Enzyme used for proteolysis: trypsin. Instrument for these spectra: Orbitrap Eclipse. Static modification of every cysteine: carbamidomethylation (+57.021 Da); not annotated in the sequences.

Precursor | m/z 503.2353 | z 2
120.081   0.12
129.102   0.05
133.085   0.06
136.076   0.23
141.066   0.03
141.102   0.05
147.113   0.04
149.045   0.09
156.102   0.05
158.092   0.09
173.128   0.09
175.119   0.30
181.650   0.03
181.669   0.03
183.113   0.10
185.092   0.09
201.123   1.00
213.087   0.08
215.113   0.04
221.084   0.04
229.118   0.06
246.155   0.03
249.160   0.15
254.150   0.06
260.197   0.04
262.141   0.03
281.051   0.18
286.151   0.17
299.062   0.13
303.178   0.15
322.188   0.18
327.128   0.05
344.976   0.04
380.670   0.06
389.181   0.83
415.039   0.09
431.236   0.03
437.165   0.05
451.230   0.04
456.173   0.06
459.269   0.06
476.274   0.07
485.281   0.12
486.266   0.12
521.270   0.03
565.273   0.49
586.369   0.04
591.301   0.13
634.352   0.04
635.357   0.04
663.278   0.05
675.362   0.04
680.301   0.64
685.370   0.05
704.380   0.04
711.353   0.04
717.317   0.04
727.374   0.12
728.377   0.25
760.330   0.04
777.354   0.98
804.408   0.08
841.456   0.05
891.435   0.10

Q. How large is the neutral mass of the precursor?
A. Multiplying (m/z − 1.00728) by 2 gives a neutral mass of 1004.456 Da.

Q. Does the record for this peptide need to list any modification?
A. No, nothing to report.

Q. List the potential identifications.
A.
* DIPDNEFR (confidence 99%)

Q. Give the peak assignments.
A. 175.119 is y1, 322.188 is y2, 451.230 is y3, 565.273 is y4, 680.301 is y5, 777.354 is y6, 389.181 is y6++, 229.118 is b2, 158.092 is y1-NH3, 663.278 is y5-NH3, 760.330 is y6-NH3, 380.670 is y6-NH3++, 201.123 is a2, 185.092 is PD-CO internal, 213.087 is PD internal, 327.128 is PDN internal, 456.173 is PDNE internal, 120.081 is Imm-F

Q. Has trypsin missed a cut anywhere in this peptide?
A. None were missed.